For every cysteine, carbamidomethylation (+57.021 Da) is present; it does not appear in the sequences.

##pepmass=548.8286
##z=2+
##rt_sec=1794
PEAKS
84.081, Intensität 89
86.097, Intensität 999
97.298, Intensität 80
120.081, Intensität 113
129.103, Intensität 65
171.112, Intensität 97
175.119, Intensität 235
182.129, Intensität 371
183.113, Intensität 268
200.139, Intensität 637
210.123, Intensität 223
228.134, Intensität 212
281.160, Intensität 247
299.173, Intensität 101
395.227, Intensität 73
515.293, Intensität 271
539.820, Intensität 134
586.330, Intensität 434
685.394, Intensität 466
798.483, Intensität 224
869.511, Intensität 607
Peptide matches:
- QVALVAPSGVR [almost certain]
Modified residues: none | Molecular formula: C48H85N15O14 | Precursor mass error: +2.4 ppm | Matched intensity: 83% | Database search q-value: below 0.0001 | From protein: Acylamino-acid-releasing enzyme (CCNA_03355, A0A0H3CC42) | Protein positions: 50-60 | Organism: Caulobacter vibrioides | Measured neutral mass: 1095.643 Da | Order not shown by the fragments: Q1-V2, P7-V10
Peak assignments: 86.097 is immonium L/I | 171.112 is int. VA | 175.119 is y1 | 200.139 is a2 | 210.123 is b2-H2O | 228.134 is b2 | 281.160 is b3-H2O | 299.173 is b3 | 395.227 is b4-NH3 | 515.293 is y5 | 539.820 is prec-H2O 2+ | 586.330 is y6 | 685.394 is y7 | 798.483 is y8 | 869.511 is y9

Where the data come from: Sample source (organism): Caulobacter vibrioides. Experimental condition: strain: NA1000 derivative; material: cells; extract: anti-FLAG co-immunoprecipitation after formaldehyde crosslinking. Digestion was done with trypsin. Instrument used: Q Exactive Plus. Fragmentation used: HCD.